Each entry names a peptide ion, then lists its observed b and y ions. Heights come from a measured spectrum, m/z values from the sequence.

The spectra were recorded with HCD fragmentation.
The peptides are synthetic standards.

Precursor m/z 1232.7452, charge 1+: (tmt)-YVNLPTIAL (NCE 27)
393.234 9 b1
492.302 14 b2
514.324 8 y5
606.345 33 b3
627.408 3 y6
719.429 100 b4
816.482 3 b5
917.529 13 b6
1030.613 38 b7
1101.651 32 b8

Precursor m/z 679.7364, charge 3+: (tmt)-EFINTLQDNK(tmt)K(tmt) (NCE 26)
359.213 9 b1
376.276 9 y1
424.292 100 y3++
481.805 9 y4++
619.365 9 b3
709.922 18 y8++
766.464 9 y9++
831.467 9 b10++
839.998 18 y10++
1190.625 36 b8

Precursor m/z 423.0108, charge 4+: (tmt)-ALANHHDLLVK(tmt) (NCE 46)
301.207 36 b1
368.719 6 b5++
376.276 100 y1
414.291 33 b2
437.248 6 b6++
475.344 43 y2
485.328 39 b3
494.762 27 b7++
551.304 1 b8++
588.428 3 y3
599.371 74 b4
736.430 31 b5

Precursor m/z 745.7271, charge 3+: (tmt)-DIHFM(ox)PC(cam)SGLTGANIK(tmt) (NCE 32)
298.174 41 b3++
345.197 18 b1
371.708 53 b4++
376.276 94 y1
445.226 88 b5++
458.281 29 b2
489.360 29 y2
573.767 18 b7++
595.340 71 b3
603.403 47 y3
617.283 6 b8++
645.794 41 b9++
673.869 29 y11++
674.440 18 y4
702.336 18 b10++
731.461 100 y5
742.409 53 b4
781.371 6 b12++
832.509 94 y6
889.444 76 b5
945.593 12 y7
1002.615 35 y8
1089.646 29 y9
1249.677 6 y10
1346.730 29 y11

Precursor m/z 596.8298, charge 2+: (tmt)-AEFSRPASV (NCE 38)
118.086 9 y1
205.118 32 y2
301.207 32 b1
373.208 42 y4
410.729 100 b5++
430.250 60 b2
494.774 18 b7++
538.290 27 b8++
577.318 41 b3
616.341 12 y6
664.350 39 b4
763.410 34 y7
820.451 8 b5
892.452 25 y8

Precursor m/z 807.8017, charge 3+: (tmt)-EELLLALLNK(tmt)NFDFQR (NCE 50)
175.119 43 y1
303.178 6 y2
359.213 44 b1
450.246 43 y3
488.255 100 b2
565.273 4 y4
601.339 80 b3
712.341 3 y5
714.424 63 b4
827.508 25 b5
898.545 14 b6
1011.629 2 b7

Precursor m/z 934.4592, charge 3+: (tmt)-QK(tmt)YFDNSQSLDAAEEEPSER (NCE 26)
175.119 19 y1
358.247 5 b2++
488.246 62 y4
513.313 10 b4++
570.826 100 b5++
617.289 24 y5
627.848 14 b6++
671.364 14 b7++
735.393 33 b8++
746.332 19 y6
778.909 33 b9++
835.451 19 b10++
875.374 19 y7
892.965 67 b11++
928.483 38 b12++
946.411 24 y8
964.002 14 b13++
1017.448 33 y9
1028.523 10 b14++
1093.044 10 b15++
1132.475 19 y10
1245.559 5 y11
1332.591 10 y12
1661.725 5 y15

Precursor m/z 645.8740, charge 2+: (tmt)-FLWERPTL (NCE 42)
132.102 3 y1
233.150 19 y2
330.202 42 y3
377.239 91 b1
481.276 28 b5++
486.303 30 y4
490.323 100 b2
580.327 8 b7++
615.346 7 y5
676.402 61 b3
801.425 27 y6
805.445 49 b4
914.509 21 y7

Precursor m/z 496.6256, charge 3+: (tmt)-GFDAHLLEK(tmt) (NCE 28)
287.192 1 b1
366.247 2 y4++
376.276 15 y1
379.195 100 b5++
434.776 6 y5++
435.737 43 b6++
470.295 23 y6++
492.279 15 b7++
505.318 45 y2
549.287 34 b3
556.801 7 b8++
618.402 64 y3
620.324 38 b4
731.486 30 y4
757.383 13 b5

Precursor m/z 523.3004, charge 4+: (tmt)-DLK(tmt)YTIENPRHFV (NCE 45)
118.086 6 y1
219.127 2 y5+++
257.142 7 y6+++
265.155 12 y2
328.187 2 y5++
345.197 37 b1
402.214 10 y3
408.273 100 b3++
458.281 11 b2
489.805 50 b4++
540.329 55 b5++
558.315 5 y4
563.663 18 b10+++
596.871 14 b6++
609.349 2 b11+++
638.328 4 y10++
655.367 17 y5
661.392 19 b7++
718.414 16 b8++
766.940 5 b9++
769.410 5 y6
815.539 1 b3
898.453 5 y7
1011.537 1 y8